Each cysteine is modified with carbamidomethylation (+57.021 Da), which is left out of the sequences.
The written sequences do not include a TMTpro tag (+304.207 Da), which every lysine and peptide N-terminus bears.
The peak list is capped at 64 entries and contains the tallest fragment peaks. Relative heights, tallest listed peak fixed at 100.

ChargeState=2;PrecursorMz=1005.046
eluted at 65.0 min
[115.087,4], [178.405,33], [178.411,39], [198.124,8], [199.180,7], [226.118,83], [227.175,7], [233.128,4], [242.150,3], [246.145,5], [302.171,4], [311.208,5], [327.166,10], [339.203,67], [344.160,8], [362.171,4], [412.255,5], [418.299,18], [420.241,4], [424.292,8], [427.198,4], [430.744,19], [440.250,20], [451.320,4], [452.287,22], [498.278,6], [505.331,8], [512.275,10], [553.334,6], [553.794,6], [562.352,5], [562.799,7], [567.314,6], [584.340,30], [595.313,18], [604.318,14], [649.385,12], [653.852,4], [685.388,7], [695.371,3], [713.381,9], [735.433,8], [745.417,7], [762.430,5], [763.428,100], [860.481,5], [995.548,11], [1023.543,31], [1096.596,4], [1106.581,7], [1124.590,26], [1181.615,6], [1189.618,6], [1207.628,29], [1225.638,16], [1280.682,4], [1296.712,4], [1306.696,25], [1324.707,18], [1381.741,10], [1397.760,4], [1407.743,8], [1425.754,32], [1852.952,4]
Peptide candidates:
1) LSGSNPYTTVTPQIIN [99%]
PTMs: only the fixed ones
Monoisotopic mass: 2008.0802 Da
Explained intensity: 73%
From protein: Alpha-actinin-4 (ACTN4, O43707)
Taxon: Homo sapiens
Precursor neutral mass: 2008.077 Da
Residues the ladder does not order: P12-I14, I15-N16
What each peak is: 763.428 (b5), 226.118 (PQ internal), 339.203 (PQI internal), 1425.754 (b11), 1023.543 (b7), 584.340 (y5), 1207.628 (b9-H2O), 1124.590 (b8), 1306.696 (b10-H2O), 452.287 (PQII internal), 440.250 (TPQI internal), 418.299 (b1), 1324.707 (b10), 1225.638 (b9), 649.385 (b4), 995.548 (a7), 327.166 (TPQ internal), 735.433 (a5), 505.331 (b2), 344.160 (PYT-H2O internal), 198.124 (PQ-CO internal), 1407.743 (b11-H2O), 1106.581 (b8-H2O), 745.417 (b5-H2O), 685.388 (y6), 199.180 (II-CO internal), 227.175 (II internal), 567.314 (y5-NH3), 860.481 (b6), 246.145 (y2), 562.352 (b3), 1397.760 (a11), 1296.712 (a10), 302.171 (TTV internal), 362.171 (PYT internal), 1096.596 (a8), 242.150 (QI internal)

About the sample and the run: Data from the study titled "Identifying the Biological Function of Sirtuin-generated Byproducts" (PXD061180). Material from Homo sapiens was analysed. Sample details: strain: HCT116; material: cell lysate; extract: soluble fraction after 48-58 °C heat gradient; multiplexed treatments: water control, O-acetyl-ADP-ribose, ADP-ribose, nicotinamide, NAD, AMP (1 mM each). The enzyme used for digestion was trypsin. The measurements used Orbitrap Fusion Lumos as the mass spectrometer and HCD for fragmentation.